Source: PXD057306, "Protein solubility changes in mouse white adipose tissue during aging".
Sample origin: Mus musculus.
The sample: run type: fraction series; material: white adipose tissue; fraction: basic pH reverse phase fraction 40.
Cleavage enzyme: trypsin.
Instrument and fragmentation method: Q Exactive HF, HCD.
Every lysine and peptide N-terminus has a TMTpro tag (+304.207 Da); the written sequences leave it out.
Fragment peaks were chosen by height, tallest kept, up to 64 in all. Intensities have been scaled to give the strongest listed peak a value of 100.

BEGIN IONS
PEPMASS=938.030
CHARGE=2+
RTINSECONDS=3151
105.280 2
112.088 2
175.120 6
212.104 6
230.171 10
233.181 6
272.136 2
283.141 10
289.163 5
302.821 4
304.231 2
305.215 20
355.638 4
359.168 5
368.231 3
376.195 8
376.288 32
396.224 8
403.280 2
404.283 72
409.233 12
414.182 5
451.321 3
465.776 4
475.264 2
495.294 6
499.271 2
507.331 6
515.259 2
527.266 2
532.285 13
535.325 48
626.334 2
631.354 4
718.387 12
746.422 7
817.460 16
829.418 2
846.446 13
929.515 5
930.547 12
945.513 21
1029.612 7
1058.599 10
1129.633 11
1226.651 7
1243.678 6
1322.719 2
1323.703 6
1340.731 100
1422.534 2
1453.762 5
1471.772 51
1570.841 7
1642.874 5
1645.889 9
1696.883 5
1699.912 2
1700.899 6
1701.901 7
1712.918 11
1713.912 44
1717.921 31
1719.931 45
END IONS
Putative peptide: VMPNAIVQSVGVSGGR
Certainty: secure
Molecular formula: C74[13C]7H140N22[15N]2O24S; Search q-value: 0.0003
Assignments:
  175.120 y(1)
  289.163 y(3)
  376.195 y(4)
  475.264 y(5)
  532.285 y(6)
  631.354 y(7)
  718.387 y(8)
  846.446 y(9)
  945.513 y(10)
  1058.599 y(11)
  1129.633 y(12)
  1243.678 y(13)
  1340.731 y(14)
  1471.772 y(15)
  404.283 b(1)
  535.325 b(2)
  746.422 b(4)
  817.460 b(5)
  930.547 b(6)
  1029.612 b(7)
  272.136 y(3)-NH3
  359.168 y(4)-NH3
  515.259 y(6)-NH3
  829.418 y(9)-NH3
  1226.651 y(13)-NH3
  1322.719 y(14)-H2O
  1323.703 y(14)-NH3
  1453.762 y(15)-H2O
  376.288 a(1)
  507.331 a(2)
  929.515 parent-NH3²⁺
  212.104 internal PN
  283.141 internal PNA
  396.224 internal PNAI
  414.182 internal MPNA
  495.294 internal PNAIV
  112.088 imm. R-NH3
  305.215 intact tag